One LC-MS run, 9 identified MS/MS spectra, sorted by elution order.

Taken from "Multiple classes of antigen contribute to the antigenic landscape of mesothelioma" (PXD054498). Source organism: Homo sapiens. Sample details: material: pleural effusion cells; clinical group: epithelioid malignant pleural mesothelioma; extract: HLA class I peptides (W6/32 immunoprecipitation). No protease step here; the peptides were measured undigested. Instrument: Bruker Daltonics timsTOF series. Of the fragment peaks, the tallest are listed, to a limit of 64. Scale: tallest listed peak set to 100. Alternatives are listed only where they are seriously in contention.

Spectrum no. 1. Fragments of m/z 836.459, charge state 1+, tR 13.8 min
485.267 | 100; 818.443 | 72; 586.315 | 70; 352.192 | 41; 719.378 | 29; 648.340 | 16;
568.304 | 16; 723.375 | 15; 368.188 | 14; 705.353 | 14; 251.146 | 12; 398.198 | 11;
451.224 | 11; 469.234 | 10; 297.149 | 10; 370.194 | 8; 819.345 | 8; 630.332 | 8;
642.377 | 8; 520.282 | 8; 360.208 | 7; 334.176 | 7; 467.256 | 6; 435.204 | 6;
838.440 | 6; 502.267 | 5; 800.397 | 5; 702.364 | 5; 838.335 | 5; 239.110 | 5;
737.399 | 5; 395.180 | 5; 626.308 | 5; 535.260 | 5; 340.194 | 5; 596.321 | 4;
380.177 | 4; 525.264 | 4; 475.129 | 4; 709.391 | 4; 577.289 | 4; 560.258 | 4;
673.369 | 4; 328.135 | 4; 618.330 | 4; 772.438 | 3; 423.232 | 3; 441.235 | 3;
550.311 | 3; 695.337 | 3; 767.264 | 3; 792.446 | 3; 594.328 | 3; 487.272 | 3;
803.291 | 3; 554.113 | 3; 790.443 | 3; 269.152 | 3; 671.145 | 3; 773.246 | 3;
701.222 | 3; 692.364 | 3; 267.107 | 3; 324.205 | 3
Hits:
  IHTPAGAAV 99%
Fragment annotation:
ion	m/z
y6+	485.267
y7+	586.315
y8+	723.375
b2+	251.146
b3+	352.192
b5+	520.282
b7+	648.340
b8+	719.378
y7-H2O+	568.304
y8-H2O+	705.353
b5-H2O+	502.267
b7-H2O+	630.332
a3+	324.205
precursor-H2O+	818.443
internal HT	239.110
internal PAGA	297.149
internal PAGAA	368.188

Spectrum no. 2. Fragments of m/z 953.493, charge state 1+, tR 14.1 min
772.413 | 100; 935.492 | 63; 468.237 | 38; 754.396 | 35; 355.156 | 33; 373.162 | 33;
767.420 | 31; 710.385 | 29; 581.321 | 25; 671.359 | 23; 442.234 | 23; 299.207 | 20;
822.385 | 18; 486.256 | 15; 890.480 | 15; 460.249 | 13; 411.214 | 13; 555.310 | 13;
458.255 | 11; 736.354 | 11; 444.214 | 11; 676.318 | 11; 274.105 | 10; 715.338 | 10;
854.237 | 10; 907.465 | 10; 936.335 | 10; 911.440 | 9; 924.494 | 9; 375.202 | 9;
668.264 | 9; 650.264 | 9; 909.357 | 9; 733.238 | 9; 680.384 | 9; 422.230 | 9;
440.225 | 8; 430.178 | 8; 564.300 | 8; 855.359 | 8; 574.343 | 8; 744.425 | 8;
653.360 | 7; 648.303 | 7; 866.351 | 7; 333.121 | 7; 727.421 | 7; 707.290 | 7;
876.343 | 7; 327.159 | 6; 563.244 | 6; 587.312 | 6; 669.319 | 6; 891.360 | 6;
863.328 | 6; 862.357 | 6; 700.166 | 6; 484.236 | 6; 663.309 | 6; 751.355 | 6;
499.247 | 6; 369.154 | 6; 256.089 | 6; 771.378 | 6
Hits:
  GESVIGKTY 99%
Fragment annotation:
ion	m/z
y3+	411.214
y4+	468.237
y5+	581.321
y6+	680.384
y7+	767.420
b3+	274.105
b4+	373.162
b5+	486.256
b7+	671.359
b8+	772.413
y5-NH3+	564.300
b4-H2O+	355.156
b7-H2O+	653.360
b8-H2O+	754.396
a5+	458.255
precursor-H2O+	935.492
internal IGK	299.207

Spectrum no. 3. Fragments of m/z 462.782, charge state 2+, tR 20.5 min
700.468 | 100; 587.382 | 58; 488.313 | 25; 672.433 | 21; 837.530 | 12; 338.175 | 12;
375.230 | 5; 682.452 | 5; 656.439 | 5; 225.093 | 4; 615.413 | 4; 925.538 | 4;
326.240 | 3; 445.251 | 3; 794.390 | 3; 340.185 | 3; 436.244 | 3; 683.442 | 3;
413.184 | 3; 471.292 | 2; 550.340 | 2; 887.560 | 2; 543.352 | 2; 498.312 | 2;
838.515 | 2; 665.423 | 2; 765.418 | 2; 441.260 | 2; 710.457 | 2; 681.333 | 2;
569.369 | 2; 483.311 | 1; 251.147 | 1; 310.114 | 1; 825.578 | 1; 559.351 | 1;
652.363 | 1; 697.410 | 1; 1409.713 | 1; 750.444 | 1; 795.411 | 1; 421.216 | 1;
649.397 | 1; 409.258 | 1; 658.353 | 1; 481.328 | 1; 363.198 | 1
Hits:
  SHLVLVTR 98%
Fragment annotation:
ion	m/z
y3+	375.230
y4+	488.313
y5+	587.382
y6+	700.468
y7+	837.530
b2+	225.093
b3+	338.175
b5+	550.340
b6+	649.397
b7+	750.444
y4-NH3+	471.292
y5-H2O+	569.369
y6-H2O+	682.452
y6-NH3+	683.442
internal HL	251.147
internal LVL	326.240

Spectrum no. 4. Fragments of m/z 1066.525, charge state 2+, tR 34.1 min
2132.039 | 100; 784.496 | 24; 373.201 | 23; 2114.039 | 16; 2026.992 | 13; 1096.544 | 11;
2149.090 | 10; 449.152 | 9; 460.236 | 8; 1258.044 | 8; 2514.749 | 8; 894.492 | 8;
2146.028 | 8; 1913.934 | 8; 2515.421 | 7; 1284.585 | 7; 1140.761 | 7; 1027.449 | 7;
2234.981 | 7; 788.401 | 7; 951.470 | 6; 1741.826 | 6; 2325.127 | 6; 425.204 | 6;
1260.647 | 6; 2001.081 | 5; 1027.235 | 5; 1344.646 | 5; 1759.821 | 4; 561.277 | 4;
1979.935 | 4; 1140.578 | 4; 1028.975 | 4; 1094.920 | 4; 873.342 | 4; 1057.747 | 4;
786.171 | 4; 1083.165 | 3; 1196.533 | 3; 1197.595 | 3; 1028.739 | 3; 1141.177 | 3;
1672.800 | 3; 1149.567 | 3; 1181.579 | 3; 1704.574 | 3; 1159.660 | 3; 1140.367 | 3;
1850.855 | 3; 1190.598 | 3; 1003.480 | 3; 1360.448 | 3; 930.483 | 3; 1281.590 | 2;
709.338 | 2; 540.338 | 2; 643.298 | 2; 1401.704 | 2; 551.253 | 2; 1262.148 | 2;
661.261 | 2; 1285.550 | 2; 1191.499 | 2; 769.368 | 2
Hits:
  KTTSGYAGGLSSAYGGLTSPGLS 90%
Fragment annotation:
ion	m/z
y4+	373.201
y5+	460.236
y6+	561.277
y9+	788.401
y10+	951.470
y13+	1196.533
b7+	709.338
b13+	1181.579
b14+	1344.646
b15+	1401.704
b18+	1672.800
b19+	1759.821
b21+	1913.934
b22+	2026.992
b19-H2O+	1741.826
precursor+	2132.039

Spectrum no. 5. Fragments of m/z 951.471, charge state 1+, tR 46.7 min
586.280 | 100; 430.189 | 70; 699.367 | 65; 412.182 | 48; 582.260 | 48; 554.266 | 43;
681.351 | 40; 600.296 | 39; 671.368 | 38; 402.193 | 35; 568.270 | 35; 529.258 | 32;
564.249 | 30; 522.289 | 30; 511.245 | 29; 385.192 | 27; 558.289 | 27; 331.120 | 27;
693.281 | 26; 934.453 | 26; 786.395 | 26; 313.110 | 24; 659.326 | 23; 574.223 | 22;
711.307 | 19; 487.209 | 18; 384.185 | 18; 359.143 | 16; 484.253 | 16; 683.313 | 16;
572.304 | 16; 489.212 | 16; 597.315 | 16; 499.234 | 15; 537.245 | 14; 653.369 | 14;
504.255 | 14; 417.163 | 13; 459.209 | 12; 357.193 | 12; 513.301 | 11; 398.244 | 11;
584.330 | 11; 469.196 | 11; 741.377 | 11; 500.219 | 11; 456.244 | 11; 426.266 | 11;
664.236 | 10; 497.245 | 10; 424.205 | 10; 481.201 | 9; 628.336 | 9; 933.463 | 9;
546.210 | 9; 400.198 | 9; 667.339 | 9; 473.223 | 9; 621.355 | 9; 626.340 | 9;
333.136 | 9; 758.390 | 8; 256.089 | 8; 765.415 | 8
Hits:
  DASGVVGLSF 99%
Fragment annotation:
ion	m/z
y5+	522.289
y6+	621.355
y8+	765.415
b4+	331.120
b5+	430.189
b6+	529.258
b7+	586.280
b8+	699.367
b9+	786.395
b5-H2O+	412.182
b6-H2O+	511.245
b7-H2O+	568.270
b8-H2O+	681.351
a5+	402.193
a7+	558.289
a8+	671.368
a9+	758.390
precursor-H2O+	933.463
precursor-NH3+	934.453

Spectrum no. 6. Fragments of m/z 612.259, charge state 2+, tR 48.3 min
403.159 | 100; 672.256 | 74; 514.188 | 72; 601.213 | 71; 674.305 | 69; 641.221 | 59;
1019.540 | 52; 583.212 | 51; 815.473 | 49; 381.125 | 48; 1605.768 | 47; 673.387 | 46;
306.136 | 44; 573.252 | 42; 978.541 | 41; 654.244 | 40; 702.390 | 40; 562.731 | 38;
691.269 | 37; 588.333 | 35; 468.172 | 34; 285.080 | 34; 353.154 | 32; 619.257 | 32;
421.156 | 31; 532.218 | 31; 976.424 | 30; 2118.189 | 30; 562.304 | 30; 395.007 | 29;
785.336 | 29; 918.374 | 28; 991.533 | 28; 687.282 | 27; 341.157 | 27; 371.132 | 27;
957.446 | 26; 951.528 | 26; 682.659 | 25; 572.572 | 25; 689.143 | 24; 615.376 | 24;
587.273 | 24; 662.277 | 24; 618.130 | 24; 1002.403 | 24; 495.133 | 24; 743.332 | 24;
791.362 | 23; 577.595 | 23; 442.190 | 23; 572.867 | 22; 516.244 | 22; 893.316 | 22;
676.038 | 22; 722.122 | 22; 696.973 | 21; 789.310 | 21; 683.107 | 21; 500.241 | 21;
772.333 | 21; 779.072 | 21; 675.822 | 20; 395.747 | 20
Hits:
  ETWDSAIDTW 90%
Fragment annotation:
ion	m/z
y2+	306.136
y3+	421.156
b4+	532.218
b5+	619.257
b8+	918.374
y3-H2O+	403.159
y4-H2O+	516.244
y5-H2O+	587.273
y6-H2O+	674.305
y7-H2O+	789.310
b4-H2O+	514.188
b5-H2O+	601.213
b6-H2O+	672.256
b7-H2O+	785.336

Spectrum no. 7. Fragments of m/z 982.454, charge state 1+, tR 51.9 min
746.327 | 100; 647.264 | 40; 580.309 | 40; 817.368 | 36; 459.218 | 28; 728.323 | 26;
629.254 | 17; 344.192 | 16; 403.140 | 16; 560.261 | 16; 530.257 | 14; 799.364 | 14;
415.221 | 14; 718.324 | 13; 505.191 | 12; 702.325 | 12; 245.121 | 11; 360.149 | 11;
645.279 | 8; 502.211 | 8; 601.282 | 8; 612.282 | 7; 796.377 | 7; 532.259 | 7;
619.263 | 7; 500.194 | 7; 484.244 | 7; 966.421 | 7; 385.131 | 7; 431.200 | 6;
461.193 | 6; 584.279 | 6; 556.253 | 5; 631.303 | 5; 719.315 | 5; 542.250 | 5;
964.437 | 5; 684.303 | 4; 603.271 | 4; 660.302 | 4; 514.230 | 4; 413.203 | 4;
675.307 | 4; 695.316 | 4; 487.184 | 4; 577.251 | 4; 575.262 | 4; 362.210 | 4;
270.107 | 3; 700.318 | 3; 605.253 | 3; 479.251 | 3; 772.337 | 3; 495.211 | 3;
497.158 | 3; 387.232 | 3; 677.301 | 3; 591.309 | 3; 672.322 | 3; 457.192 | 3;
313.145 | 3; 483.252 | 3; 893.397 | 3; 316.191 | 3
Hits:
  DATDPFVAF 99%
Fragment annotation:
ion	m/z
y4+	483.252
y5+	580.309
y6+	695.316
y7+	796.377
b4+	403.140
b5+	500.194
b6+	647.264
b7+	746.327
b8+	817.368
b4-H2O+	385.131
b6-H2O+	629.254
b7-H2O+	728.323
b8-H2O+	799.364
a6+	619.263
a7+	718.324
precursor-H2O+	964.437
internal PF	245.121
internal PFV	344.192
internal DPF	360.149
internal DPFV	459.218
internal TDPF	461.193
a7+ iso1	719.315

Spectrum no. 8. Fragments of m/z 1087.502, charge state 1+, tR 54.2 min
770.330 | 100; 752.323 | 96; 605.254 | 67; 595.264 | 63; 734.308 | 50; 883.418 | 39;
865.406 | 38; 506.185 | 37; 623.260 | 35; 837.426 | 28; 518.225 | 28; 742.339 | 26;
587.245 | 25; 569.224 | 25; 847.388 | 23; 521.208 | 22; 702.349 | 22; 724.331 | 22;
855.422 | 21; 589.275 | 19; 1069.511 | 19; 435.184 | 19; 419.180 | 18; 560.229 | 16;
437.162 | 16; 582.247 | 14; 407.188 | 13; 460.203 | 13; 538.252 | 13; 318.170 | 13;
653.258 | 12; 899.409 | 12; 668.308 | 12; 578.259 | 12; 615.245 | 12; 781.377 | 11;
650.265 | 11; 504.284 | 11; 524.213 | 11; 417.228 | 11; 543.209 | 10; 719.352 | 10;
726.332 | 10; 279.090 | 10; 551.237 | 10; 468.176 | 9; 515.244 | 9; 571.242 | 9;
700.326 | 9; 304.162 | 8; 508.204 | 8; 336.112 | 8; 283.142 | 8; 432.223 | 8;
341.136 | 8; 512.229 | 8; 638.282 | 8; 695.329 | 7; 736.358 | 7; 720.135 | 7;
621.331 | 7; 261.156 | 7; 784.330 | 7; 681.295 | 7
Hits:
  STYDGVFIW 99%
Fragment annotation:
ion	m/z
y2+	318.170
y5+	621.331
y6+	736.358
y7+	899.409
b5+	524.213
b6+	623.260
b7+	770.330
b8+	883.418
b5-H2O+	506.185
b6-H2O+	605.254
b7-H2O+	752.323
b8-H2O+	865.406
a6+	595.264
a7+	742.339
a8+	855.422
precursor-H2O+	1069.511
internal GVF	304.162
internal YDG	336.112
internal YDGV	435.184
internal TYDG	437.162

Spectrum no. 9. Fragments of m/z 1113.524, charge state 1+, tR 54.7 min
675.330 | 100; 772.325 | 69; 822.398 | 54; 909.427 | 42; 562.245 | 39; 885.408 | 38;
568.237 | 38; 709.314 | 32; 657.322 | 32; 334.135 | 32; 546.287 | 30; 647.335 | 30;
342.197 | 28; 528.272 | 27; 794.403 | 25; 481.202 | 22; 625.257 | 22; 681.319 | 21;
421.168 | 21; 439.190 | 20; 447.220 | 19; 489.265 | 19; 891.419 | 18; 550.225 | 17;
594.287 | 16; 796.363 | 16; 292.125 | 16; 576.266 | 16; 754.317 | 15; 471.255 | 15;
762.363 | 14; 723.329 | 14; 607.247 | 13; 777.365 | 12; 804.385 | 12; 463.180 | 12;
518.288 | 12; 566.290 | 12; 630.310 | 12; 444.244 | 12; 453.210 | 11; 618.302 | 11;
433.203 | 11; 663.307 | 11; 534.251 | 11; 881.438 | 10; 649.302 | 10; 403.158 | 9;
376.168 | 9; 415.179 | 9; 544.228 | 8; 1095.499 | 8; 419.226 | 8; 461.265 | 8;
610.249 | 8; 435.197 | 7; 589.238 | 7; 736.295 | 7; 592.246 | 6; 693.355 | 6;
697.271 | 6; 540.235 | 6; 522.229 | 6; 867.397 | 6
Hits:
  EVIFGEFSW 99%
Fragment annotation:
ion	m/z
y2+	292.125
y3+	439.190
y4+	568.237
y5+	625.257
y6+	772.325
y7+	885.408
b3+	342.197
b4+	489.265
b5+	546.287
b6+	675.330
b7+	822.398
b8+	909.427
y4-H2O+	550.225
y5-H2O+	607.247
y6-H2O+	754.317
y7-H2O+	867.397
b4-H2O+	471.255
b5-H2O+	528.272
b6-H2O+	657.322
b7-H2O+	804.385
b8-H2O+	891.419
a4+	461.265
a5+	518.288
a6+	647.335
a7+	794.403
a8+	881.438
precursor-H2O+	1095.499
internal FGE	334.135
internal GEFS	421.168
internal IFGE	447.220
internal FGEF	481.202